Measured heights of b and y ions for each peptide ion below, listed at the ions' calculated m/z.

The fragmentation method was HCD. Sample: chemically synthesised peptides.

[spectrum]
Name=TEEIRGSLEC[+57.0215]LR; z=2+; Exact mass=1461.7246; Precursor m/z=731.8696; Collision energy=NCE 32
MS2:
1. 175.119 0.333 "y1"
2. 231.098 0.222 "b2"
3. 360.140 0.333 "b3"
4. 448.234 0.222 "y3"
5. 552.303 1.000 "y9²⁺"
6. 616.824 0.444 "y10²⁺"
7. 629.325 0.111 "b5"
8. 686.347 0.111 "b6"
9. 834.414 0.444 "y7"
10. 1015.505 0.222 "b9"
11. 1175.536 0.111 "b10"

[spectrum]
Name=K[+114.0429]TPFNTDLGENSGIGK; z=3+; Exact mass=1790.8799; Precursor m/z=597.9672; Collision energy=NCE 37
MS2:
1. 147.113 0.090 "y1"
2. 204.134 0.420 "y2"
3. 317.218 0.120 "y3"
4. 344.193 0.270 "b2"
5. 374.240 0.220 "y4"
6. 461.272 0.240 "y5"
7. 575.315 0.180 "y6"
8. 588.314 0.140 "b4"
9. 702.357 0.130 "b5"
10. 704.357 0.150 "y7"
11. 761.379 1.000 "y8"
12. 874.463 0.300 "y9"
13. 918.432 0.150 "b7"
14. 989.490 0.110 "y10"

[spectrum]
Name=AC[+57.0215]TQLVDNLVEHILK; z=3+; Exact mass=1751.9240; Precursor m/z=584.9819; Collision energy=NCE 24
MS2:
1. 147.113 0.030 "y1"
2. 232.075 0.340 "b2"
3. 260.197 0.030 "y2"
4. 333.123 0.030 "b3"
5. 369.729 0.020 "y6²⁺"
6. 373.281 0.010 "y3"
7. 426.271 0.010 "y7²⁺"
8. 461.181 0.020 "b4"
9. 483.293 0.050 "y8²⁺"
10. 510.340 0.040 "y4"
11. 540.806 0.070 "y9²⁺"
12. 574.265 0.050 "b5"
13. 590.340 0.120 "y10²⁺"
14. 639.382 0.110 "y5"
15. 646.882 0.220 "y11²⁺"
16. 673.334 0.020 "b6"
17. 710.912 0.160 "y12²⁺"
18. 738.451 0.160 "y6"
19. 761.435 1.000 "y13²⁺"
20. 788.361 0.020 "b7"
21. 841.451 0.070 "y14²⁺"
22. 851.535 0.020 "y7"
23. 902.404 0.030 "b8"
24. 965.578 0.030 "y8"
25. 1015.488 0.010 "b9"
26. 1080.605 0.070 "y9"
27. 1179.673 0.030 "y10"
28. 1292.757 0.030 "y11"

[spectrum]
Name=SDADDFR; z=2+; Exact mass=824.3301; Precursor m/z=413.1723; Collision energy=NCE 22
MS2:
1. 175.119 0.030 "y1"
2. 203.066 0.520 "b2"
3. 274.103 0.080 "b3"
4. 312.143 0.040 "y5²⁺"
5. 322.187 0.320 "y2"
6. 369.656 0.030 "y6²⁺"
7. 389.130 0.020 "b4"
8. 437.214 0.190 "y3"
9. 552.241 0.370 "y4"
10. 623.278 1.000 "y5"
11. 738.305 0.170 "y6"